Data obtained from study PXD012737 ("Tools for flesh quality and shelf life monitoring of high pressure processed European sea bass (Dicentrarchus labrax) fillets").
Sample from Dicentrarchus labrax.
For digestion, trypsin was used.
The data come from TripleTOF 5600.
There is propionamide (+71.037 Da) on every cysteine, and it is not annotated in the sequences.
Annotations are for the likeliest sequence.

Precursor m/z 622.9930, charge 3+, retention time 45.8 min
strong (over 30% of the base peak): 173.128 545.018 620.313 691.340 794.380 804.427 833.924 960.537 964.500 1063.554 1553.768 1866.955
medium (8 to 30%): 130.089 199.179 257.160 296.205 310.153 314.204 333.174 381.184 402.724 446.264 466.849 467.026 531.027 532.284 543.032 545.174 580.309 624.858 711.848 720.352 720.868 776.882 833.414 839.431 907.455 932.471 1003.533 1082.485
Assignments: y_7 804.43; y_6 691.34; b_8 794.38; b_10 964.50; y_9 960.54; b_11 1063.55; y_5 620.31; b_9 907.46; b_3 310.15; b_11²⁺ 532.28; b_12-NH3²⁺ 580.31; y_3 333.17; b_4 381.18; y_4 446.26; y_1-NH3 130.09; y_7²⁺ 402.72; y_16-NH3²⁺ 839.43
Peptide candidates:
* TAHALENGLGVIACIGEK (prob. 99%)
Modifications: only the fixed ones
Chemical formula: C80H135N23O26S
Mass error: -5.2 ppm
Explained intensity: 53%
Cleavages seen: 10 of 17
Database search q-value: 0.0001
Source protein: Triosephosphate isomerase (tpi1b, A0A8P4KHR7)
Location: 112-129
Neutral mass: 1865.957 Da